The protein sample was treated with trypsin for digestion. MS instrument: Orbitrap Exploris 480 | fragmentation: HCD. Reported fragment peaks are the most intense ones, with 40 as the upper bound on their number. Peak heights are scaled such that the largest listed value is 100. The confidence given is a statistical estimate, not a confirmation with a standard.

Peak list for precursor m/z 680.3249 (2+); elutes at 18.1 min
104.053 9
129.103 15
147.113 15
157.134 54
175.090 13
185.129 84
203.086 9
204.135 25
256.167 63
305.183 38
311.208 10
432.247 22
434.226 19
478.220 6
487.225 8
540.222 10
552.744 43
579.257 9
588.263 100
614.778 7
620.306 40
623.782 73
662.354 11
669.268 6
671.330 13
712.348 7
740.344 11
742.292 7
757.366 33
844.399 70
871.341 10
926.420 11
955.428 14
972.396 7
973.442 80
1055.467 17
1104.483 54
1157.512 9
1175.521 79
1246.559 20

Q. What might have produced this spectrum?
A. LAAMESHWETGK
Probability: 0.99

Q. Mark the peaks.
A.
104.053 imm. M
129.103 y1-H2O
147.113 y1
157.134 a2
175.090 int AM-CO
185.129 b2
203.086 int AM
204.135 y2
256.167 b3
305.183 y3
434.226 y4
478.220 y8-H2O(2+)
487.225 y8(2+)
540.222 int ESHW
552.744 y9(2+)
579.257 y10-H2O(2+)
588.263 y10(2+)
614.778 y11-H2O(2+)
620.306 y5
623.782 y11(2+)
712.348 a7
740.344 b7
757.366 y6
844.399 y7
926.420 b8
955.428 y8-H2O
973.442 y8
1055.467 b9
1104.483 y9
1157.512 y10-H2O
1175.521 y10
1246.559 y11

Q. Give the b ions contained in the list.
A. b2, b3, b7, b8 and b9.

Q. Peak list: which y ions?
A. y1, y2, y3, y4, y5, y6, y7, y8, y9, y10 and y11.

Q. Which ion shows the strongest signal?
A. The signal at m/z 588.263 is annotated y10(2+): the last 10 residues (AMESHWETGK), charge 2+.

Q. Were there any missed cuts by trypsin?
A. Count: 0.